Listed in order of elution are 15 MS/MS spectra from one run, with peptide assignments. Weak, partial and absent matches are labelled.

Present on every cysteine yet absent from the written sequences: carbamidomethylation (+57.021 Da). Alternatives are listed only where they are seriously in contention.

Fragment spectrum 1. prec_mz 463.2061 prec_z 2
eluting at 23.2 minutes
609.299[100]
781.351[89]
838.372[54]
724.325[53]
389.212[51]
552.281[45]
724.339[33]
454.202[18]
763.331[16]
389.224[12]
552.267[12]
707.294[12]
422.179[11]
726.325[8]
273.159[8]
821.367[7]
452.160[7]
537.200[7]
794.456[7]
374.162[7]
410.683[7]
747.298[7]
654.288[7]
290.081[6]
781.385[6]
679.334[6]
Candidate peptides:
1) SGGN[Deamidated]GYVDR, 0.99
Mass error: +4.2 ppm
Explained intensity: 76%
Bond coverage: 6 of 8
Matched peaks:
y3 389.212
y8-18^2 410.683
precursor-18^2 454.202
b6 537.200
y4 552.281
y5 609.299
y6-17 707.294
y6 724.325
y7-18 763.331
y7 781.351
y8 838.372

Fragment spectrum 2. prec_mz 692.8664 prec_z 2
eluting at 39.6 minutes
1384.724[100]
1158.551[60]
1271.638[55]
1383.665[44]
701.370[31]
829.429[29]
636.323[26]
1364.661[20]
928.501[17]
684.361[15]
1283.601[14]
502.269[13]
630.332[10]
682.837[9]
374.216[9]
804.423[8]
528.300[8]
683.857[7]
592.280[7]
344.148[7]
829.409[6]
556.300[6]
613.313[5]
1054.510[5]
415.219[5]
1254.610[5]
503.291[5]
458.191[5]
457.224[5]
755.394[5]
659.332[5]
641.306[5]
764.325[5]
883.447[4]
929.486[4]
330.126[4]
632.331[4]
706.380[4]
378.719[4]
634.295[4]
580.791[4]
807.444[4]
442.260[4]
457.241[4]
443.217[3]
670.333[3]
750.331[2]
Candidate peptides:
1) ILN[Deamidated]DVQAQQAAGR, 0.98
Mass error: +5.5 ppm
Explained intensity: 71%
Bond coverage: 8 of 12
Matched peaks:
int(LN[Deamidated]D) 344.148
y4 374.216
y8^2 415.219
int(LN[Deamidated]DV) 443.217
b4 457.224
int(N[Deamidated]DVQ) 458.191
y5 502.269
a5 528.300
b5 556.300
y6-17 613.313
y6 630.332
y12^2 636.323
precursor-18^2 683.857
b6 684.361
y7 701.370
b7 755.394
y8 829.429
b8 883.447
y9 928.501
y11 1158.551
y12-17 1254.610
y12 1271.638
precursor 1384.724

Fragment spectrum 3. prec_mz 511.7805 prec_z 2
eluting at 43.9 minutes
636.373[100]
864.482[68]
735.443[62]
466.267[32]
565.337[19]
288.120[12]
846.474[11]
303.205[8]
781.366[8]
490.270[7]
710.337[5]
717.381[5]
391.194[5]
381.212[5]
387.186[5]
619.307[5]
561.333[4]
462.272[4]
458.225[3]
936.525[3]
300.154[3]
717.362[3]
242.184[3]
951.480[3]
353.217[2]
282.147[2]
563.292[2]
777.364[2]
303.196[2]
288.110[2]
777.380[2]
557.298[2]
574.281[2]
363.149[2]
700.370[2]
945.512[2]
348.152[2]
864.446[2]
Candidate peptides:
1) SAEVAVYGVK, 0.99
Mass error: +2.0 ppm
Explained intensity: 80%
Bond coverage: 7 of 9
Matched peaks:
int(AEV-18) 282.147
b3 288.120
int(AEV) 300.154
y3 303.205
b4 387.186
b5 458.225
y4 466.267
b6 557.298
y5 565.337
y6 636.373
y7 735.443
b8 777.380
y8-18 846.474
y8 864.482

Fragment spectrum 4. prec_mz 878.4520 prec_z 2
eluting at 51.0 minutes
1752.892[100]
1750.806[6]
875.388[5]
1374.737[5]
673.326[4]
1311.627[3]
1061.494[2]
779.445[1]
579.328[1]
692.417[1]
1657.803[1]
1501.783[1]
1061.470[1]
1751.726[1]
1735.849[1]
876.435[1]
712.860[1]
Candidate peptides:
1) ISQIHLSVSDPQDGTR as its M+3 isotope, 0.90
Explained intensity: 87%
Bond coverage: 7 of 15
Matched peaks:
b5 579.328
y6 673.326
b6 692.417
y13^2 712.860
b7 779.445
y8 875.388
y10 1061.494
y12 1311.627
precursor 1752.892

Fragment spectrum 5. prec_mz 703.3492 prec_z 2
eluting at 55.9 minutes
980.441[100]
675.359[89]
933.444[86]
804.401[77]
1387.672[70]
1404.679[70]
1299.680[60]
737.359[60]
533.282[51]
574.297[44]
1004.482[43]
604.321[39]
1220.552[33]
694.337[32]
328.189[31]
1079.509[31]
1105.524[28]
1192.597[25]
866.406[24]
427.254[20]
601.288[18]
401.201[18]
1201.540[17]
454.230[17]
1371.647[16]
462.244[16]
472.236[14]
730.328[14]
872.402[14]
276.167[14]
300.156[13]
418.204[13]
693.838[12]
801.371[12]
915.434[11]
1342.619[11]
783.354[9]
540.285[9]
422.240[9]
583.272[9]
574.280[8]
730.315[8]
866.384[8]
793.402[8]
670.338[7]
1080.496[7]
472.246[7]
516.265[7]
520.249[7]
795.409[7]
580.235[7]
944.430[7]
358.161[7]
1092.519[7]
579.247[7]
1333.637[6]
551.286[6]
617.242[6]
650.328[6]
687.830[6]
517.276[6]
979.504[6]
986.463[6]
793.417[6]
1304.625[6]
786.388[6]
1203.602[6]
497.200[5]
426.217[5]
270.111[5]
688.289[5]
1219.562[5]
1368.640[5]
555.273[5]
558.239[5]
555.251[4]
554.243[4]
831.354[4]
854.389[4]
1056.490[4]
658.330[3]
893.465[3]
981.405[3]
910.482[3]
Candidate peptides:
1) ALDTAEEAAAWTR as its M+1 isotope, 0.99
Explained intensity: 50%
Bond coverage: 11 of 12
Matched peaks:
y2 276.167
b3 300.156
b4 401.201
b5-18 454.230
y3 462.244
b5 472.236
y4-17 516.265
y4 533.282
b6-18 583.272
b6 601.288
y5 604.321
y6-17 658.330
y6 675.359
precursor-18^2 693.838
precursor-17^2 694.337
b7 730.328
b8-18 783.354
y7-18 786.388
b8 801.371
y7 804.401
b9-18 854.389
b9 872.402
y8-18 915.434
y8 933.444
y9-18 986.463
y9 1004.482
y10 1105.524
y11 1220.552
y12 1333.637
precursor 1404.679

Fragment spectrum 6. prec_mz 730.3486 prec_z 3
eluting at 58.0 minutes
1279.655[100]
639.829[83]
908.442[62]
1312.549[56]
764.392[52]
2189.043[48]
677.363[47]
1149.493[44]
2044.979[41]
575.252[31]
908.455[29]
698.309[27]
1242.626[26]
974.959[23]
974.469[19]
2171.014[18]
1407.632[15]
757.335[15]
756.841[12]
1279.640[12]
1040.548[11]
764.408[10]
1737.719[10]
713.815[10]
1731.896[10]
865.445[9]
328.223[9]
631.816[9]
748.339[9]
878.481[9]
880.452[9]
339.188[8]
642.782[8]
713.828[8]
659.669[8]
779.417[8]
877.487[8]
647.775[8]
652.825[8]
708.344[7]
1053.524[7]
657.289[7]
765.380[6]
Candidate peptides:
1) SGPPGSGHGAN[Deamidated]GTAYLSPELYR, 0.75
Matched peaks:
y5^2 339.188
b14^2 575.252
b15-18^2 647.775
y5 677.363
b17-17^2 748.339
b17^2 756.841
y6 764.392
y7 877.487
y19^2 974.469
y8 1040.548
b14 1149.493
b15 1312.549
b16-18 1407.632
y20 2044.979
precursor 2189.043

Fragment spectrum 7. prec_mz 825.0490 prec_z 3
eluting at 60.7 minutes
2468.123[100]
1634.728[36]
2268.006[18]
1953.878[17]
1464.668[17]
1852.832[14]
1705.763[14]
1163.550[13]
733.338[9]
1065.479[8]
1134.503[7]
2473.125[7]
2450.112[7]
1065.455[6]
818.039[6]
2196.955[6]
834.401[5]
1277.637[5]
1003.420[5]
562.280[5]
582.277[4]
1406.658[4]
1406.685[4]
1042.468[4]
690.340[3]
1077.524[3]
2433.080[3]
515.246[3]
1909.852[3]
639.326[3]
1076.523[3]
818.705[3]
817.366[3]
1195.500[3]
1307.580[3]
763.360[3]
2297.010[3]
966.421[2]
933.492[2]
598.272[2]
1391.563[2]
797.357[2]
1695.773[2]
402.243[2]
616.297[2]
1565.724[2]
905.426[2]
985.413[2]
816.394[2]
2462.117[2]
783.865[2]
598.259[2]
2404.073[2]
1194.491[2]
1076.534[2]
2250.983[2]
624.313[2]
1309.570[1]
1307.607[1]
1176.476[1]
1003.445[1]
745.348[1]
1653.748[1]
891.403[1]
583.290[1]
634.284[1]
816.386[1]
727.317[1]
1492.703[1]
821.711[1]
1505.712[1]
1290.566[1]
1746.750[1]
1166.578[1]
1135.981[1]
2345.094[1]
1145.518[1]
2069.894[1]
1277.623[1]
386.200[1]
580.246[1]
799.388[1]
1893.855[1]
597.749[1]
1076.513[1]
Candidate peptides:
1) EHLNEDDIVVIECSQQCNIR as its M+2 isotope, 0.99
Explained intensity: 16%
Bond coverage: 11 of 19
Matched peaks:
y3 402.243
y4 562.280
y9^2 597.749
b11^2 639.326
y5 690.340
b13^2 783.865
precursor-17^3 818.705
b15^2 891.403
y7 905.426
b8 966.421
y8 1065.455
b9 1065.479
y9-18 1176.476
y9 1194.491
y9 13C 1195.500
b11 1277.637
y10-17 1290.566
y10 1307.580
y11 1406.658
b12 1406.685
y12 1505.712
b14 1653.748
b16 1909.852
b17 2069.894
b19 2297.010

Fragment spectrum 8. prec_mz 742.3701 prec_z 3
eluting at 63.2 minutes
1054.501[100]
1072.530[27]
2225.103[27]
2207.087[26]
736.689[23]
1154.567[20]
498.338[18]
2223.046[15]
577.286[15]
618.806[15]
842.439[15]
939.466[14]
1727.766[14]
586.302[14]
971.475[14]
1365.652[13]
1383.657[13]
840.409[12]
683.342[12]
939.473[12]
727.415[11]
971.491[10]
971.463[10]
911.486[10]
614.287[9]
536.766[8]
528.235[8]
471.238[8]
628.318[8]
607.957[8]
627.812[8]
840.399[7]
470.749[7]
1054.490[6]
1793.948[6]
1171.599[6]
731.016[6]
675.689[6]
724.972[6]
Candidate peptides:
1) LFHEAQNVDVTEDNDPLLR, 0.90
Mass error: +5.6 ppm
Explained intensity: 65%
Bond coverage: 8 of 18
Matched peaks:
y4 498.338
y9^2 536.766
b10^2 577.286
y10^2 586.302
b11-18^2 618.806
b11^2 627.812
b11^2 13C 628.318
y6 727.415
precursor-17^3 736.689
b7 840.399
y7 842.439
b8 939.466
y8 971.475
b9 1054.490
y9-18 1054.501
y9 1072.530
y10-17 1154.567
y10 1171.599
b12-18 1365.652
b12 1383.657
b15 1727.766

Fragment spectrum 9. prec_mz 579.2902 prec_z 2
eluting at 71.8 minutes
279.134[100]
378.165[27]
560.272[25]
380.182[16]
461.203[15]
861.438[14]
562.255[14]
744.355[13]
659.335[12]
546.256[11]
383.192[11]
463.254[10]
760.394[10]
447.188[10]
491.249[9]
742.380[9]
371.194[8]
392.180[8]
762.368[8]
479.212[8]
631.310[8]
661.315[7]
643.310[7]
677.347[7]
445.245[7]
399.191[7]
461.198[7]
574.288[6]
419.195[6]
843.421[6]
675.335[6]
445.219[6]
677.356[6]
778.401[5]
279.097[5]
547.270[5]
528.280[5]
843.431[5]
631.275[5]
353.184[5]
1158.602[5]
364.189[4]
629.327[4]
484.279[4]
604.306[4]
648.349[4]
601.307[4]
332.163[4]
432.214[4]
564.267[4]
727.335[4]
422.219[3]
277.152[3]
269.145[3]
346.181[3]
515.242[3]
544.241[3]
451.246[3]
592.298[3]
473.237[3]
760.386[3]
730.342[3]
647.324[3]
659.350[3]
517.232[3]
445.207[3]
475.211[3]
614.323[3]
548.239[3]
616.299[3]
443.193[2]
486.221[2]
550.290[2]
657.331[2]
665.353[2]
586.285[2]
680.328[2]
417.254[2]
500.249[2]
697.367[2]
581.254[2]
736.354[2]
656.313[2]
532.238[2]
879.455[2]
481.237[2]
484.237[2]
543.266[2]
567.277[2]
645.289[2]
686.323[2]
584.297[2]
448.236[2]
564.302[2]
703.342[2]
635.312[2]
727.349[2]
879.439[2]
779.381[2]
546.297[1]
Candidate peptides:
1) VDYLSVTTPY, 0.99
Mass error: +0.6 ppm
Explained intensity: 42%
Bond coverage: 5 of 9
Matched peaks:
y2 279.134
int(YLS) 364.189
b3 378.165
y3 380.182
int(DYL) 392.180
a4 463.254
b4-18 473.237
int(DYLS) 479.212
y4 481.237
b4 491.249
b5-18 560.272
b6-18 659.335
b6 677.347
b7-18 760.386
b7 778.401
b8-18 861.438
b8 879.439

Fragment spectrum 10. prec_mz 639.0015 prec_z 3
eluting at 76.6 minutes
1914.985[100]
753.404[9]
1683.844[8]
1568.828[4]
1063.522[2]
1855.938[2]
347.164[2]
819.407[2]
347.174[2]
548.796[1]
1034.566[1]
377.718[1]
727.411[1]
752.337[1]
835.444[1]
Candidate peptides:
1) RLDRPDVPFPLFDN[Deamidated]GR, 0.85
Mass error: +4.1 ppm
Explained intensity: 95%
Bond coverage: 6 of 15
Matched peaks:
y3 347.164
b9^2 548.796
b12^2 727.411
b6 753.404
y7 819.407
b7-17 835.444
y9 1063.522
b13 1568.828
b14 1683.844
precursor 1914.985

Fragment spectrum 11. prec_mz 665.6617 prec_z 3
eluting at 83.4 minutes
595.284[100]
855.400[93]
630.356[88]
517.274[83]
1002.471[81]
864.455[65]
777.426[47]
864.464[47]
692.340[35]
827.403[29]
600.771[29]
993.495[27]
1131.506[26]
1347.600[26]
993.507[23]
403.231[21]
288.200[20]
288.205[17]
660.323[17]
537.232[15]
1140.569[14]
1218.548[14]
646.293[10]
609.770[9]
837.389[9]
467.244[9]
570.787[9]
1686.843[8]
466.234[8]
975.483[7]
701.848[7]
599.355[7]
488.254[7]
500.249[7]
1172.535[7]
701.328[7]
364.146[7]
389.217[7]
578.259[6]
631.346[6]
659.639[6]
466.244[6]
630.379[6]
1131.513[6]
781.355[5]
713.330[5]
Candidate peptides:
1) THNLEPYFESFINN[Deamidated]LR, 0.98
Mass error: +4.9 ppm
Explained intensity: 79%
Bond coverage: 11 of 15
Matched peaks:
y2 288.205
y6^2 389.217
y3 403.231
b4 466.244
y8-18^2 488.254
y4-17 500.249
y4 517.274
int(EPYF) 537.232
y9^2 570.787
b5-17 578.259
b5 595.284
b10-18^2 600.771
b10^2 609.770
y5 630.356
b6 692.340
y6 777.426
a7 827.403
b7-18 837.389
b7 855.400
y7 864.455
y8-18 975.483
y8 993.495
b8 1002.471
b9 1131.513
y9 1140.569
b10 1218.548
b11-18 1347.600

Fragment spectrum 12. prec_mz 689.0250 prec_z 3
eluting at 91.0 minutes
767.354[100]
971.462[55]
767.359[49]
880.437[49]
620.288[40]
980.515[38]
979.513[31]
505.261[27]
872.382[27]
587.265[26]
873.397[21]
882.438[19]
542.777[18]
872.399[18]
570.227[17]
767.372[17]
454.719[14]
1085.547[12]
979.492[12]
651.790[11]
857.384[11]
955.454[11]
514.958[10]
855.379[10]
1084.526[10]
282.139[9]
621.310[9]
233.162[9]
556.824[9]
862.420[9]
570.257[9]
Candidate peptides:
1) QVAQCIDGVLVLFDTEQK as its M+2 isotope, 0.90
Explained intensity: 58%
Bond coverage: 8 of 17
Matched peaks:
b3-17 282.139
y4 505.261
b5-17 570.227
b5 587.265
y5 620.288
y6 767.359
b8-17 855.379
y7-18 862.420
b8 872.399
b8 13C 873.397
y7 880.437
b9 971.462
y8 979.513
y8 13C 980.515
b10 1084.526

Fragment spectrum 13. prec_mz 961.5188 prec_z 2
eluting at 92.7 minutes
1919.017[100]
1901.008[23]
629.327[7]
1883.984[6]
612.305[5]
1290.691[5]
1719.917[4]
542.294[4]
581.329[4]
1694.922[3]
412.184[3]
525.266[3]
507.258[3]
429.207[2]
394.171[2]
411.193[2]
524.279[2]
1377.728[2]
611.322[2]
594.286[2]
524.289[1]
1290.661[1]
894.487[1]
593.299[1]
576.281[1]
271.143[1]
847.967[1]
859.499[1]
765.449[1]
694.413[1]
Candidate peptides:
1) QAAGTLSPADLEALSAYLK as its M+3 isotope, 0.99
Explained intensity: 76%
Bond coverage: 9 of 18
Matched peaks:
b3 271.143
b5-18 411.193
b5-17 412.184
b5 429.207
b6-18 524.279
b6-17 525.266
b6 542.294
y5 581.329
b7-18 611.322
b7-17 612.305
b7 629.327
y6 694.413
y7 765.449
y8 894.487
y12 1290.691
y13 1377.728
y17 1719.917
precursor 1919.017

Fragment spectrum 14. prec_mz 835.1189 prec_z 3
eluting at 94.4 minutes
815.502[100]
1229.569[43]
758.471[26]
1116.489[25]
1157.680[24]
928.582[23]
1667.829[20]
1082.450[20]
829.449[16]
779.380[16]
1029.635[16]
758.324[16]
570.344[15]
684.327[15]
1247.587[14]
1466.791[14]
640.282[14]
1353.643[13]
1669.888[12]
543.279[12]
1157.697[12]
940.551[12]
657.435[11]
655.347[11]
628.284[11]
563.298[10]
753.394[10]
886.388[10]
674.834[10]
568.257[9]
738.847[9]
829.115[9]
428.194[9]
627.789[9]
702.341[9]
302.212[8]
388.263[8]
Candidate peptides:
1) WNQNTNQFTLVGATIGTGVLAVAK, 0.90
Mass error: +4.7 ppm
Explained intensity: 54%
Bond coverage: 9 of 23
Matched peaks:
y13-18^2 570.344
y7 657.435
b6 758.324
y8 758.471
y9 815.502
precursor-18^3 829.115
precursor-17^3 829.449
b7 886.388
y10 928.582
y11 1029.635
b9-18 1116.489
y13 1157.697
b10-18 1229.569
b10 1247.587

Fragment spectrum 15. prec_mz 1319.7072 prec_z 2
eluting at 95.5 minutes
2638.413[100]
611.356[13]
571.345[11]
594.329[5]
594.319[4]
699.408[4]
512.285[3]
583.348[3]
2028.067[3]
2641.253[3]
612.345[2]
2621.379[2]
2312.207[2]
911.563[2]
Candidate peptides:
1) LNVNAVPASSTGEAMTLAVLQPVLDK, 0.60
Matched peaks:
b5 512.285
y5 571.345
b6-17 594.329
b6 611.356
y6 699.408
y8 911.563
y20 2028.067
y23 2312.207
precursor 2638.413

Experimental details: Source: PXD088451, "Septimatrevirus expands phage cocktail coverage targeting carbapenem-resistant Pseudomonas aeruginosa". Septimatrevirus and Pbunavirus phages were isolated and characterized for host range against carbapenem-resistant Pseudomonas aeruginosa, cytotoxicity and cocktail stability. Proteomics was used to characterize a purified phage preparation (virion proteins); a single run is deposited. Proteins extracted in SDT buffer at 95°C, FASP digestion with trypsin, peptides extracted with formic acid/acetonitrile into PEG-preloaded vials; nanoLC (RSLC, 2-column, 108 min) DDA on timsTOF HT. The protease used was trypsin. The instrument was timsTOF HT.